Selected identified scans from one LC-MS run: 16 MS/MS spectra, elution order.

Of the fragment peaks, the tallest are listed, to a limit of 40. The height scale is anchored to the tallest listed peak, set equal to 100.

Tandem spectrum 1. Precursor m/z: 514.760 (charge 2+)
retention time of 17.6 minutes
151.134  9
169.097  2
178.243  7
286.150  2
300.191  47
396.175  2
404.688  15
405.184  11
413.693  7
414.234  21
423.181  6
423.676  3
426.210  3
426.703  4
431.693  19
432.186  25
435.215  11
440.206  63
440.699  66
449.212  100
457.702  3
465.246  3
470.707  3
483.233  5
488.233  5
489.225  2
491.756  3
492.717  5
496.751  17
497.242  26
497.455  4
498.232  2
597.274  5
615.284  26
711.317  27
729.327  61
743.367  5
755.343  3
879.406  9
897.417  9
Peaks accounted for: y3+ = 300.191, y4+ = 414.234, y7+ = 743.367, b2+ = 286.150, b5+ = 615.284, b6+ = 729.327, b7++ = 413.693, b8+ = 897.417, b8++ = 449.212, b5-H2O+ = 597.274, b6-H2O+ = 711.317, b7-H2O++ = 404.688, b7-NH3++ = 405.184, b8-H2O+ = 879.406, b8-H2O++ = 440.206, b8-NH3++ = 440.699, PA internal = 169.097
First choice: ERNSQNPAL (99%)
Calculated monoisotopic mass: 1027.5047 Da

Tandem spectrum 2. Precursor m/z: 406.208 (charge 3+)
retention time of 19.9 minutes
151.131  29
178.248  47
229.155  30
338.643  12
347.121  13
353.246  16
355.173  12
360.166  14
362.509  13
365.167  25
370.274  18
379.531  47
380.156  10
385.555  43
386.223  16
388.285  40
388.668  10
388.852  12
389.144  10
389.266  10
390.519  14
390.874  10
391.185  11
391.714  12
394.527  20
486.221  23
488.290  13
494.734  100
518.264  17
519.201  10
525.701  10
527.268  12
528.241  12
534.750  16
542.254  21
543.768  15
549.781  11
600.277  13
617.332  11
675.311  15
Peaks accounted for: y2+ = 229.155, y4+ = 488.290, y5+ = 617.332, b6++ = 365.167, b8++ = 494.734, b3-NH3+ = 355.173, b8-NH3++ = 486.221, b9-NH3++ = 534.750
First choice: SRQNNEKMPL (90%)
Calculated monoisotopic mass: 1215.6030 Da

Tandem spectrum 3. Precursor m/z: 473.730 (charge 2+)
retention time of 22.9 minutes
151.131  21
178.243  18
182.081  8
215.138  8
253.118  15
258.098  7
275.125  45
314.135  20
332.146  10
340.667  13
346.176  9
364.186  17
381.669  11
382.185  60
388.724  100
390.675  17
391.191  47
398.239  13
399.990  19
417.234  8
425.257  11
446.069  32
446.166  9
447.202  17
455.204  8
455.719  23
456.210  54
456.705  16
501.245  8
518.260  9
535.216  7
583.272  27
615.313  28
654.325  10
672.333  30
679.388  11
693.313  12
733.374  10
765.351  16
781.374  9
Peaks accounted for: y3+ = 364.186, y5+ = 518.260, y6+ = 615.313, y7+ = 672.333, b2+ = 275.125, b3+ = 332.146, b6+ = 583.272, b7++ = 340.667, b8+ = 781.374, b8++ = 391.191, y3-H2O+ = 346.176, y7-H2O+ = 654.325, b3-H2O+ = 314.135, b8-H2O++ = 382.185
First choice: HHGPPGPTF (99%)
Calculated monoisotopic mass: 945.4457 Da

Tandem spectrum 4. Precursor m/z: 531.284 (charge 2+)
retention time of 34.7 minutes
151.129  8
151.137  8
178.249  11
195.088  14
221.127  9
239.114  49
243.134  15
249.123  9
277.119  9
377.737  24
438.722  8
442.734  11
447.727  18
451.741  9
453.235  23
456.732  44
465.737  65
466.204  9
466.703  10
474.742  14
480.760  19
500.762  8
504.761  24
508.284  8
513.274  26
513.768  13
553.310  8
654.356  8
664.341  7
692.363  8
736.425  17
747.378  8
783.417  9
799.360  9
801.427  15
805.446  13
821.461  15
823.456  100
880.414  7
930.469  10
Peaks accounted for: y6+ = 736.425, y7+ = 823.456, y8++ = 480.760, b2+ = 239.114, b5+ = 553.310, b6+ = 654.356, b7+ = 801.427, b8+ = 930.469, b8++ = 465.737, y2-H2O+ = 243.134, y7-H2O+ = 805.446, b7-H2O+ = 783.417, b8-H2O++ = 456.732, TF-CO internal = 221.127, TF internal = 249.123, FE internal = 277.119
First choice: THSKVTFEI (99%)
Calculated monoisotopic mass: 1060.5553 Da

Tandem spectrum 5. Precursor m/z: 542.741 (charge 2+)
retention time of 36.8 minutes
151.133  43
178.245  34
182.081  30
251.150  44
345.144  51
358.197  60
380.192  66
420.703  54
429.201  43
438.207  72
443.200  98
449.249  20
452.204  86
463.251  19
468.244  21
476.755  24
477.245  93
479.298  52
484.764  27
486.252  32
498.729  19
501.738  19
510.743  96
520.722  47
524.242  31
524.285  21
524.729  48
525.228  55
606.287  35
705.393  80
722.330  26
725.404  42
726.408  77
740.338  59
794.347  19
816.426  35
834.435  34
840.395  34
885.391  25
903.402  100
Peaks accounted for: y1+ = 182.081, y2+ = 345.144, y7+ = 840.395, y7++ = 420.703, b7+ = 740.338, b8+ = 903.402, b8++ = 452.204, b7-H2O+ = 722.330, b8-H2O+ = 885.391, b8-H2O++ = 443.200, precursor-CH4SO++ = 510.743
First choice: M(ox)PSHLGTYY (90%)
Calculated monoisotopic mass: 1083.4695 Da
Likely co-fragmented peptide: IHEPEPHIL (2+, m/z 542.79): b2+ = 251.150, b3+ = 380.192, b4+ = 477.245, y4+ = 479.298, b5+ = 606.287, y6+ = 705.393, y7+ = 834.435

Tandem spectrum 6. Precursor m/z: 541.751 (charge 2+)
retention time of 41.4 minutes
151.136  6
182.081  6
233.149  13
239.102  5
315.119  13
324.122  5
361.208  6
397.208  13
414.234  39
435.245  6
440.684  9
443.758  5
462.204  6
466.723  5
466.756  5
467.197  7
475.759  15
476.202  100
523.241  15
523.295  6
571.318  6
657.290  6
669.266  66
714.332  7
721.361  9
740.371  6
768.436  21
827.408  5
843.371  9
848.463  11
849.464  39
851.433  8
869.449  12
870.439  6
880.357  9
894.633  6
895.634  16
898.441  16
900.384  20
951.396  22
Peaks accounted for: y4+ = 414.234, b6+ = 669.266, b8+ = 880.357, b8++ = 440.684, b9+ = 951.396, b9++ = 476.202, y4-NH3+ = 397.208, b9-H2O++ = 467.197
First choice: AHVDDMPNAL (90%)
Calculated monoisotopic mass: 1081.4862 Da

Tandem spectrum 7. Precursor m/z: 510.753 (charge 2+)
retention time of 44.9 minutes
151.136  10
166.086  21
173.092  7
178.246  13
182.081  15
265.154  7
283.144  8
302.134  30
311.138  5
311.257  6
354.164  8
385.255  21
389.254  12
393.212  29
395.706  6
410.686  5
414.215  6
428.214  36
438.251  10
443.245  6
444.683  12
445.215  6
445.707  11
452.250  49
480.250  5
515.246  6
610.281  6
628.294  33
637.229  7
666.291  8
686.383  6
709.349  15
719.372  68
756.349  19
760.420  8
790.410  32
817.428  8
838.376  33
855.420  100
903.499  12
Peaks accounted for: y1+ = 166.086, y2+ = 265.154, y3+ = 393.212, y6+ = 719.372, b2+ = 173.092, b3+ = 302.134, b6+ = 628.294, b7+ = 756.349, b8+ = 855.420, b6-H2O+ = 610.281
First choice: TAEPTQQVF (99%)
Calculated monoisotopic mass: 1019.4924 Da

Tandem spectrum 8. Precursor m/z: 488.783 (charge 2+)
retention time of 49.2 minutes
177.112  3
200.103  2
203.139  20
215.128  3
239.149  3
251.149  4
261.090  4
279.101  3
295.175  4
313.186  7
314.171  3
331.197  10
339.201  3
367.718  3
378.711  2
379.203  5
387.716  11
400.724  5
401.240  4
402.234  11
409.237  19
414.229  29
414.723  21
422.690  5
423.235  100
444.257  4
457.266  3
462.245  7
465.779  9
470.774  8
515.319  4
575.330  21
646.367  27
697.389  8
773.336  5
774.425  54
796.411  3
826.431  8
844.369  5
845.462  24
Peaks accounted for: y2+ = 203.139, y3+ = 331.197, y4+ = 402.234, y5+ = 515.319, b4+ = 462.245, b5+ = 575.330, b6+ = 646.367, b7+ = 774.425, b7++ = 387.716, b8+ = 845.462, b8++ = 423.235, y3-H2O+ = 313.186, y3-NH3+ = 314.171, b7-H2O++ = 378.711, b7-NH3++ = 379.203, b8-H2O++ = 414.229, b8-NH3++ = 414.723, AQ internal = 200.103
First choice: SRAFLAQAL (99%)
Calculated monoisotopic mass: 975.5502 Da

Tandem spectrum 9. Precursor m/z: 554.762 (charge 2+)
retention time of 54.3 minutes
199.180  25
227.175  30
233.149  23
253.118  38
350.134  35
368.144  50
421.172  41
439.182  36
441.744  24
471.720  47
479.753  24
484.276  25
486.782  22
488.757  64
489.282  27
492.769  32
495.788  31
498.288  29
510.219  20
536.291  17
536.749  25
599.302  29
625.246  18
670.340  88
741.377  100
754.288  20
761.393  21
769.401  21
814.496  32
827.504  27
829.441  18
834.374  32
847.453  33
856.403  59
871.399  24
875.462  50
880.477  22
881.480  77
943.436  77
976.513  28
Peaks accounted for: y2+ = 253.118, y3+ = 368.144, y4+ = 439.182, y5+ = 510.219, y6+ = 625.246, y7+ = 754.288, b2+ = 227.175, b4+ = 484.276, b5+ = 599.302, b6+ = 670.340, b7+ = 741.377, b8+ = 856.403, b9+ = 943.436, y3-H2O+ = 350.134, y4-H2O+ = 421.172, a2+ = 199.180
First choice: ILQEDAADSF (99%)
Calculated monoisotopic mass: 1107.5084 Da

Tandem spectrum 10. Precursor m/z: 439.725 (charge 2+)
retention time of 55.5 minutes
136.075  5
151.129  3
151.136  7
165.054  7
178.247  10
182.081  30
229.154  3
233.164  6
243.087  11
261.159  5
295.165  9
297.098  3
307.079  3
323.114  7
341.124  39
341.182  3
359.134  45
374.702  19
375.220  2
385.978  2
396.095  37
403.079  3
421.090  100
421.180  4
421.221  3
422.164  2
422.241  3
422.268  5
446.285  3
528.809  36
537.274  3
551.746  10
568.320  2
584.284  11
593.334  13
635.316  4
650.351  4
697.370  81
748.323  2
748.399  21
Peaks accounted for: y1+ = 182.081, y2+ = 295.165, y7+ = 650.351, b7+ = 584.284, b8+ = 697.370, imm. Y = 136.075
First choice: MPAAGGVLY (90%)
Calculated monoisotopic mass: 877.4368 Da

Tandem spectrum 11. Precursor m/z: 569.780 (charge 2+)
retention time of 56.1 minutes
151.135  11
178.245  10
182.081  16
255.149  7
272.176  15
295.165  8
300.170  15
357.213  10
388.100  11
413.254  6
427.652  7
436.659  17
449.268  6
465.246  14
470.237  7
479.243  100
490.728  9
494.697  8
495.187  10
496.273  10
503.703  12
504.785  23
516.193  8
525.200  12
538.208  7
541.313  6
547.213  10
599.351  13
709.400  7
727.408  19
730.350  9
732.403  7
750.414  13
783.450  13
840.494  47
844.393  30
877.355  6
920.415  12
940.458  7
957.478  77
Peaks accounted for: y1+ = 182.081, y2+ = 295.165, b6+ = 730.350, b7+ = 844.393, b8+ = 957.478, b8-NH3+ = 940.458
First choice: QPQQTFNIY (90%)
Calculated monoisotopic mass: 1137.5455 Da
Likely co-fragmented peptide: WLLQKNPQL (2+, m/z 570.33): b2+ = 300.170, y3+ = 357.213, b3+ = 413.254, b4+ = 541.313, y5+ = 599.351, y6+ = 727.408, b6+ = 783.450, y7+ = 840.494

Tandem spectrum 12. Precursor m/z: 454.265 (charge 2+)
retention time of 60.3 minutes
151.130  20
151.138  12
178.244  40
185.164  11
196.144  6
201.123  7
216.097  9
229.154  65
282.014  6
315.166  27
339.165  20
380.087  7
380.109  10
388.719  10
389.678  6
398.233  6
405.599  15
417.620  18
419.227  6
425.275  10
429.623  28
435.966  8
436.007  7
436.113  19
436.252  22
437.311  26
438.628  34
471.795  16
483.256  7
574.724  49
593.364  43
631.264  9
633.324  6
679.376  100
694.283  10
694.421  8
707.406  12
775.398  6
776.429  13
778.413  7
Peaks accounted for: y2+ = 229.154, y4+ = 425.275, y6+ = 593.364, b2+ = 216.097, b3+ = 315.166, b5+ = 483.256, b7+ = 679.376, b8+ = 776.429
First choice: SQVPAPVPL (98%)
Calculated monoisotopic mass: 906.5175 Da

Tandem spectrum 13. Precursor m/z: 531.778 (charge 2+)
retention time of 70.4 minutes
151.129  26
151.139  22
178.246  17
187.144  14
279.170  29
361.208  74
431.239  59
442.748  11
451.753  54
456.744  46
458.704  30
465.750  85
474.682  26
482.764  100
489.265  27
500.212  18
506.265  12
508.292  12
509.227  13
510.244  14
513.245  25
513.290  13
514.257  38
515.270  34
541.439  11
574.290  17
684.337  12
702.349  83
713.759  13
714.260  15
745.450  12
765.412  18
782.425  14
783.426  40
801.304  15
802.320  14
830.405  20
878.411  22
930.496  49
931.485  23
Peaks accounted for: y3+ = 361.208, y4+ = 489.265, b5+ = 574.290, b6+ = 702.349, y7-H2O+ = 830.405, b6-H2O+ = 684.337, a2+ = 187.144
First choice: TIMDLQTQL (90%)
Calculated monoisotopic mass: 1061.5427 Da

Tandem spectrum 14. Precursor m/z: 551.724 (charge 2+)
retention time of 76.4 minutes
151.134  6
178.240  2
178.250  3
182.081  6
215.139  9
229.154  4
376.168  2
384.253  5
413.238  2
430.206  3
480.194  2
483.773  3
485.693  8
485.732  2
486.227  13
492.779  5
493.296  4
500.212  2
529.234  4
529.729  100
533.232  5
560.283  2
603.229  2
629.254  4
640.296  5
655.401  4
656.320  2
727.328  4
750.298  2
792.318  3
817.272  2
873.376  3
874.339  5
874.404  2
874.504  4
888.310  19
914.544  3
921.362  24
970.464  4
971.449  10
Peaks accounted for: y1+ = 182.081, y4+ = 603.229, y5+ = 750.298, b5+ = 500.212, b6+ = 629.254, b7+ = 792.318, b8+ = 921.362
First choice: (pyro)-QPGSFEYEY (90%)
Calculated monoisotopic mass: 1101.4291 Da

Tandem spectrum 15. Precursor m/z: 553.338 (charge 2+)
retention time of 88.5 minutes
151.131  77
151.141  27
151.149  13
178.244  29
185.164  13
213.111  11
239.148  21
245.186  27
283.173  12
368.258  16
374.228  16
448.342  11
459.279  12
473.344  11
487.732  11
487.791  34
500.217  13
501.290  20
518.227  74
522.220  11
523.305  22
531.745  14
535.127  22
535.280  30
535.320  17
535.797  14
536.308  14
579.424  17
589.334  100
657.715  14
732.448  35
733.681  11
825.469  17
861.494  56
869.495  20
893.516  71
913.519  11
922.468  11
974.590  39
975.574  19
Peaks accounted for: y2+ = 245.186, y3+ = 374.228, y7+ = 893.516, b6+ = 732.448, b7+ = 861.494, b8++ = 487.791, a2+ = 185.164
First choice: VLMKFLELL (99%)
Calculated monoisotopic mass: 1104.6617 Da

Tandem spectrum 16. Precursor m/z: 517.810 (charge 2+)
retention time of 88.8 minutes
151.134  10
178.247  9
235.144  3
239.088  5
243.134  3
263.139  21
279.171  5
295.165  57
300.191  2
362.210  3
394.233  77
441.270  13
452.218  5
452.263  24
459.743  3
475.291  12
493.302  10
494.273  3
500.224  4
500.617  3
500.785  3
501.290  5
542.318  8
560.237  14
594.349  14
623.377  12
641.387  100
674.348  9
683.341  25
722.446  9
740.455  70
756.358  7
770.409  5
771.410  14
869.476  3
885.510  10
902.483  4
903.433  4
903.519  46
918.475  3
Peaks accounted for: y2+ = 295.165, y3+ = 394.233, y4+ = 493.302, y5+ = 594.349, b4+ = 441.270, b5+ = 542.318, b6+ = 641.387, b7+ = 740.455, b8+ = 903.519, y4-H2O+ = 475.291, b6-H2O+ = 623.377, b7-H2O+ = 722.446, b8-H2O+ = 885.510, VY-CO internal = 235.144, VY internal = 263.139, VTV internal = 300.191
First choice: ILDVTVVYL (99%)
Calculated monoisotopic mass: 1033.6059 Da

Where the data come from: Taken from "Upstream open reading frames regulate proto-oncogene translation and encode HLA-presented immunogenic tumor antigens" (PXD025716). In terms of species, the sample is from Homo sapiens. Experimental condition: material: CD34-enriched hematopoietic progenitor cells from mobilized blood; clinical group: benign (no hematological malignancy); extract: HLA class I peptides (W6/32 immunoaffinity); method: nano-LC-MS/MS, Orbitrap Fusion Lumos, CID, positive. The workflow contained no protease digestion step. Fragmentation by CID.